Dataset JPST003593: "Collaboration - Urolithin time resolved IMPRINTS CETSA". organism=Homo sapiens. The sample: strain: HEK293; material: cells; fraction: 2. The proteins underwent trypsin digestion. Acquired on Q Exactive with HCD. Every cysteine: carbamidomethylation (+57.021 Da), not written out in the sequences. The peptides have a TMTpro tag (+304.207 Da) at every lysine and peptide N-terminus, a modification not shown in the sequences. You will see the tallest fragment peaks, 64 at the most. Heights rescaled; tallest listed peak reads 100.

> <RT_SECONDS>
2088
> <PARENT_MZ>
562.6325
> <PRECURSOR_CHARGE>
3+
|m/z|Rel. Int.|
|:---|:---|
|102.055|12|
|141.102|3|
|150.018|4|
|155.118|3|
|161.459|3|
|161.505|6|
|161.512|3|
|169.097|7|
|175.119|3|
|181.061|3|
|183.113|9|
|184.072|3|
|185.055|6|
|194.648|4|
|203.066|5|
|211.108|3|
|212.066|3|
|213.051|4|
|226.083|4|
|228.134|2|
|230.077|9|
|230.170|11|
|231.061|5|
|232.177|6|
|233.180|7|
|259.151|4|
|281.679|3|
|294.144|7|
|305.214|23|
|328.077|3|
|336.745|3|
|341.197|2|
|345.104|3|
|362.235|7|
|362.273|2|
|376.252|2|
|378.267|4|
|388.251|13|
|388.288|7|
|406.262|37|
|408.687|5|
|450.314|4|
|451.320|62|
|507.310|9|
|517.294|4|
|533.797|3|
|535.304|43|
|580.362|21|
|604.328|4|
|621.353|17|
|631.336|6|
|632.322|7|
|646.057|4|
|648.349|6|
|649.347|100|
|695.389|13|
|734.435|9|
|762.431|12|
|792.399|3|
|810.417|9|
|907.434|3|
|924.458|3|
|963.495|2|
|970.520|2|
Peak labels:
451.320 y1+ +K
580.362 y2+ +E
695.389 y3+ +D
810.417 y4+ +D
924.458 y5+ +N
406.262 b1+ +T
535.304 b2+ +E
649.347 b3+ +N
762.431 b4+ +L
281.679 y2-H2O++
792.399 y4-H2O+
907.434 y5-NH3+
517.294 b2-H2O+
631.336 b3-H2O+
632.322 b3-NH3+
378.267 a1+
507.310 a2+
621.353 a3+
734.435 a4+
203.066 int. DD-CO
228.134 int. NL
230.077 int. ND
231.061 int. DD
345.104 int. NDD
102.055 immonium E
305.214 tag ion
Candidate: TENLNDDEK
Conf.: 99%
Modified residues: only the fixed ones
Theoretical neutral mass: 1684.8765 Da
Mass error: -0.5 ppm
Explained intensity: 71%
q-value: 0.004
Measured neutral mass: 1684.876 Da
Stretches of unproven order: none